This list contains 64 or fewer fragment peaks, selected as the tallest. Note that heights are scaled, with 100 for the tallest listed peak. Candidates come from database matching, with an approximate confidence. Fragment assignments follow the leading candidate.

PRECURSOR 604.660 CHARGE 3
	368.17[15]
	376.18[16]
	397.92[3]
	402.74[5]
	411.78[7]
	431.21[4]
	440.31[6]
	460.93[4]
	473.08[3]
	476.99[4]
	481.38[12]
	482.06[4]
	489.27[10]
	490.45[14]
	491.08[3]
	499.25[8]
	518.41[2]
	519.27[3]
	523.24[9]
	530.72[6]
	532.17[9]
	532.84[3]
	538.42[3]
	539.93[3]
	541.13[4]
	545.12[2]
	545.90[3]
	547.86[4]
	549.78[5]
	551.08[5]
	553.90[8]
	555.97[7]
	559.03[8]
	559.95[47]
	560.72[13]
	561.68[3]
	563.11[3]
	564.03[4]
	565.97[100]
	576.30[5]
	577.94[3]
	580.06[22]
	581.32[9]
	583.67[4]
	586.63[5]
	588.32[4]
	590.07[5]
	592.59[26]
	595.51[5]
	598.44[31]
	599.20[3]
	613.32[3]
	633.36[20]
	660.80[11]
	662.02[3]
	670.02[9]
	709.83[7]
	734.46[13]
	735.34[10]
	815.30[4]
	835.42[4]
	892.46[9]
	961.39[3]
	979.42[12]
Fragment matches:
* 368.17 = b5-H3PO4^2+ or y5^2+
* 376.18 = y1
* 411.78 = b6-H3PO4^2+
* 440.31 = b7-H3PO4^2+
* 481.38 = y8-H2O^2+
* 489.27 = y2
* 490.45 = y8^2+
* 499.25 = b3-H3PO4
* 541.13 = b9-H3PO4^2+
* 576.30 = y3
* 581.32 = b9-H2O^2+
* 613.32 = b11-H3PO4^2+
* 633.36 = y4
* 670.02 = b12-H3PO4^2+
* 734.46 = y5
* 815.30 = b5-H2O
* 835.42 = y6
* 892.46 = y7
* 979.42 = y8
Call: [TMT6plex]-SLS[Phospho]VHSGTTGSLK[TMT6plex] (0.80); or [TMT6plex]-S[Phospho]LSVHSGTTGSLK[TMT6plex] (0.15)
Localization is not certain.
Source protein: Serine/threonine/tyrosine-interacting protein (STYX, Q8WUJ0)
Residues: 191-203
Taxon: Homo sapiens

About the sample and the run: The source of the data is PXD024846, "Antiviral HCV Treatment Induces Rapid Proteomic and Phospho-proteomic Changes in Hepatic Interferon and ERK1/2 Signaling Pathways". The sample was prepared from Homo sapiens. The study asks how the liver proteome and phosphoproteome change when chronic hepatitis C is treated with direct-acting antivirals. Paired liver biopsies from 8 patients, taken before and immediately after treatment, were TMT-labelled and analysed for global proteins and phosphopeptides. Sample conditions: material: liver biopsy; clinical group: chronic hepatitis C virus infection; treatment: before and after direct-acting antiviral therapy mixed in TMT plex. Data were collected on Orbitrap Fusion. Fragment m/z values are accurate only to about 0.5.